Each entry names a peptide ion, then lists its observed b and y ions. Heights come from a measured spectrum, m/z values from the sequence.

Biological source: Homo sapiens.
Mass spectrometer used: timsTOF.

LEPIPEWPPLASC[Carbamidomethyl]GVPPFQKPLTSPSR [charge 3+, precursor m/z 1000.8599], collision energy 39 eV
#1 677.878,100 "y12++"
#2 1274.655,57 "y23++"
#3 865.445,44 "b7"
#4 453.271,43 "b4"
#5 629.351,37 "y11++"
#6 1161.607,25 "y21++"
#7 1068.567,22 "y20++"
#8 1379.723,22 "y25++"
#9 340.187,16 "b3"
#10 757.420,11 "y7"
#11 550.324,8 "b5"
#12 1020.041,4 "y19++"

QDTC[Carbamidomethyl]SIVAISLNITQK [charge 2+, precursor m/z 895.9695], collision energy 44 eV
#1 987.583,100 "y9"
#2 592.203,81 "b5"
#3 603.346,64 "y5"
#4 376.219,61 "y3"
#5 803.462,59 "y7"
#6 716.430,54 "y6"
#7 804.356,50 "b7"
#8 1086.652,48 "y10"
#9 705.287,32 "b6"
#10 1199.736,30 "y11"
#11 875.393,26 "b8"
#12 916.546,20 "y8"
#13 1286.768,7 "y12"

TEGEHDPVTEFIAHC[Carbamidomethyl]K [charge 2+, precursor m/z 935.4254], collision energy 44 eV
#1 444.202,100 "y3"
#2 669.247,98 "b6"
#3 554.221,85 "b5"
#4 904.435,85 "y7"
#5 417.162,78 "b4"
#6 515.240,54 "y4"
#7 766.300,45 "b7"
#8 865.369,40 "b8"
#9 1095.459,32 "b10"
#10 1201.603,13 "y10"

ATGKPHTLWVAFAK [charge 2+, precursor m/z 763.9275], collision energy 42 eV
#1 1162.637,100 "b11"
#2 721.403,76 "y6"
#3 436.255,74 "y4"
#4 834.487,73 "y7"
#5 992.531,67 "b9"
#6 365.218,60 "y3"
#7 935.535,56 "y8"
#8 693.368,53 "b7"
#9 358.208,48 "b4"
#10 455.261,48 "b5"
#11 1169.647,48 "y10"
#12 1091.600,41 "b10"
#13 535.324,35 "y5"
#14 806.452,11 "b8"

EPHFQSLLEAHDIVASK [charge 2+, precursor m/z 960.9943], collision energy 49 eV
#1 840.457,100 "y8"
#2 517.334,87 "y5"
#3 404.250,68 "y4"
#4 1152.568,61 "b10"
#5 632.361,42 "y6"
#6 952.489,37 "b8"
#7 364.162,35 "b3"
#8 511.230,34 "b4"
#9 839.405,26 "b7"
#10 969.500,11 "y9"

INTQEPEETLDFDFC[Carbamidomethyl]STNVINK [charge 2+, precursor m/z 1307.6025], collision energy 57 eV
#1 374.240,100 "y3"
#2 586.283,84 "b5"
#3 587.351,84 "y5"
#4 941.421,70 "b8"
#5 457.241,68 "b4"
#6 1197.557,68 "y10"
#7 935.461,60 "y8"
#8 775.431,58 "y7"
#9 1155.553,55 "b10"
#10 812.378,50 "b7"
#11 1270.580,47 "b11"
#12 688.399,31 "y6"
#13 1082.530,30 "y9"
#14 683.336,28 "b6"

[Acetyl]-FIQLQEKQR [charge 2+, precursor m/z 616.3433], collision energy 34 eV
#1 929.509,100 "b7"
#2 929.516,87 "y7"
#3 672.372,81 "b5"
#4 688.374,71 "y5"
#5 801.414,58 "b6"
#6 303.170,49 "b2"
#7 303.178,40 "y2"
#8 801.458,37 "y6"

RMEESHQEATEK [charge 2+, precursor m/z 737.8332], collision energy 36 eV
#1 448.240,100 "y4"
#2 546.234,83 "b4"
#3 377.203,60 "y3"
#4 770.325,60 "b6"
#5 705.341,50 "y6"
#6 577.283,45 "y5"
#7 1098.463,41 "b9"

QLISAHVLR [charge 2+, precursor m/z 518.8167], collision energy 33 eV
#1 795.484,100 "y7"
#2 682.399,71 "y6"
#3 595.367,48 "y5"
#4 524.330,47 "y4"
#5 355.234,45 "b3"
#6 387.271,33 "y3"
#7 288.203,25 "y2"
#8 908.568,15 "y8"

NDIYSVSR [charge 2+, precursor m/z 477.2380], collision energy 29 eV
#1 611.315,100 "y5"
#2 343.161,19 "b3"
#3 361.219,18 "y3"
#4 230.077,15 "b2"
#5 724.399,15 "y6"
#6 839.426,11 "y7"
#7 448.251,7 "y4"
#8 593.257,4 "b5"

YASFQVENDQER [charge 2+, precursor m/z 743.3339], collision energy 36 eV
#1 889.401,100 "y7"
#2 790.333,68 "y6"
#3 235.108,42 "b2"
#4 661.290,42 "y5"
#5 597.267,40 "b5"
#6 1017.460,34 "y8"
#7 696.335,32 "b6"
#8 1054.448,31 "b9"
#9 304.162,29 "y2"
#10 939.421,29 "b8"
#11 432.220,28 "y3"
#12 322.140,28 "b3"
#13 1164.528,22 "y9"
#14 1251.560,22 "y10"
#15 469.208,13 "b4"
#16 825.378,10 "b7"
#17 547.247,9 "y4"

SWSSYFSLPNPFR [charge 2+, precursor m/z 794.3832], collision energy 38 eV
#1 630.336,100 "y5"
#2 743.420,78 "y6"
#3 274.119,33 "b2"
#4 361.151,33 "b3"
#5 448.183,32 "b4"
#6 419.240,30 "y3"
#7 830.452,27 "y7"
#8 958.430,25 "b8"
#9 977.520,23 "y8"
#10 758.314,16 "b6"
#11 533.283,16 "y4"
#12 1140.584,13 "y9"
#13 1227.616,7 "y10"
#14 611.246,5 "b5"
#15 1314.648,3 "y11"

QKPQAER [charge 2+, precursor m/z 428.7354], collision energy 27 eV
#1 600.310,100 "y5"
#2 304.162,30 "y2"
#3 375.199,20 "y3"
#4 728.405,17 "y6"
#5 503.257,15 "y4"